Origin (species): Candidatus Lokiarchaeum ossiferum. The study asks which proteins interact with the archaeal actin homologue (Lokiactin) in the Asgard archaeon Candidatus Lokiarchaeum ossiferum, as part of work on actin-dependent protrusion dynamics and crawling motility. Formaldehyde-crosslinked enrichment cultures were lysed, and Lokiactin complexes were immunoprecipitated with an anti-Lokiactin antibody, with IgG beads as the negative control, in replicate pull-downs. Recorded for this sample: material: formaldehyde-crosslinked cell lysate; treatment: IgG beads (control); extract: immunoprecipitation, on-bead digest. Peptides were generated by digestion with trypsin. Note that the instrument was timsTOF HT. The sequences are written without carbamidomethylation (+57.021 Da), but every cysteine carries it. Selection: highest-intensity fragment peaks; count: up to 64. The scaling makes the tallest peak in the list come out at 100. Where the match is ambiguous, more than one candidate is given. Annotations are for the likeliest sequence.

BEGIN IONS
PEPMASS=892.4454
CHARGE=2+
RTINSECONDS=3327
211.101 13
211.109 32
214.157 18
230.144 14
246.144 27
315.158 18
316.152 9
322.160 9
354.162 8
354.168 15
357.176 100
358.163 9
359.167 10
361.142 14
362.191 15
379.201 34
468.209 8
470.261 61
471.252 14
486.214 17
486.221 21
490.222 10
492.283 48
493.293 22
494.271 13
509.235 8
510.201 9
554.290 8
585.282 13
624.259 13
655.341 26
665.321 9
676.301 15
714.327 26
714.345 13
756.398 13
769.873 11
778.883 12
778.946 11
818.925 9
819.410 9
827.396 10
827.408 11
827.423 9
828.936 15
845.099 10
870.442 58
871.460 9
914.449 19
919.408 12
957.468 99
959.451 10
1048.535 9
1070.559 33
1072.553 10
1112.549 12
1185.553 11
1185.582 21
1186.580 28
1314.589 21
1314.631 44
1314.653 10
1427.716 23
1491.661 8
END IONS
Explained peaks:
  211.109 b2-18
  316.152 int(DIS)
  357.176 b3
  358.163 int(IED)
  379.201 y3
  470.261 b4
  486.221 int(QIED)
  492.283 y4
  655.341 y5
  714.327 b6
  714.345 y12^2
  756.398 y6
  769.873 y13-17^2
  818.925 y14-18^2
  819.410 y14-17^2
  827.408 b7
  870.442 y7
  914.449 b8
  957.468 y8
  1070.559 y9
  1185.582 y10
  1186.580 y10+i
  1314.631 y11
  1427.716 y12
Putative peptide: [Acetyl]-SVQIEDISNTYIMTK
ID confidence: 0.99
Formula: C77H126N18O28S | Error: +3.0 ppm | Matched intensity: 60% | Cleavages seen: 10 of 14 | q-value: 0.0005 | Species: Candidatus Lokiarchaeum | Observed mass: 1782.876 Da | Stretches of unproven order: S1-Q3, M13-K15